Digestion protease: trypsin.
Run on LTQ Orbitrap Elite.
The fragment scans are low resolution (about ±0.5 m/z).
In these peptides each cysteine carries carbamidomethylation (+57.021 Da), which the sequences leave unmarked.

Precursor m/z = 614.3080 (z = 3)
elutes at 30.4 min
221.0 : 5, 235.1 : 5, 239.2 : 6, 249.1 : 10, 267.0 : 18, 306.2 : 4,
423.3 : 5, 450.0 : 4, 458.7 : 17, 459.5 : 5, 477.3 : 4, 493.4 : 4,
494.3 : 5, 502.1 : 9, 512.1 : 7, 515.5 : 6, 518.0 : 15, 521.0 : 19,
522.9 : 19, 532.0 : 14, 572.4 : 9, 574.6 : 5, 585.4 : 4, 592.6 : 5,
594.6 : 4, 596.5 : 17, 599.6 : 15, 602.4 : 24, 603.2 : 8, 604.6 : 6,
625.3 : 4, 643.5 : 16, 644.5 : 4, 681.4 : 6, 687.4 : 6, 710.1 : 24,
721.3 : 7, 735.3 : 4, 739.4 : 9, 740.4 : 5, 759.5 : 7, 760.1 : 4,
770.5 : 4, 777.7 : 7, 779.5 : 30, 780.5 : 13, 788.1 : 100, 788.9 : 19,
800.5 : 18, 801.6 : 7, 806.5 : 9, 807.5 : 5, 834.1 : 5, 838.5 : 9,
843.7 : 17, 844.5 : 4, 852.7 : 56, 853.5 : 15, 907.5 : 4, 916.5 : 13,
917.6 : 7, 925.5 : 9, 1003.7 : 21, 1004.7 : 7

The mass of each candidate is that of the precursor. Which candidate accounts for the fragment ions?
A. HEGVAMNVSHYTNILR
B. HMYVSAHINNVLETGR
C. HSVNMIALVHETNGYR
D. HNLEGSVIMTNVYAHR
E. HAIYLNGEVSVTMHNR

Pick A, HEGVAMNVSHYTNILR. Matched b and y ions per candidate: 21 for A, 3 for B, 4 for C, 5 for D and 6 for E.

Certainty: 0.99
Annotated peaks: 239.2 a2 | 249.1 b2-H2O | 267.0 b2 | 306.2 b3-H2O | 423.3 b4 | 494.3 b5 | 515.5 y4 | 522.9 b10-H2O²⁺ | 532.0 b10²⁺ | 625.3 b6 | 710.1 y12²⁺ | 739.4 b7 | 740.4 b7 M+1 | 759.5 y13²⁺ | 777.7 b14²⁺ | 779.5 y6 | 780.5 y6 M+1 | 788.1 y14²⁺ | 834.1 b15²⁺ | 838.5 b8 | 843.7 y15-H2O²⁺ | 852.7 y15²⁺ | 916.5 y7 | 917.6 y7 M+1 | 925.5 b9 | 1003.7 y8 | 1004.7 y8 M+1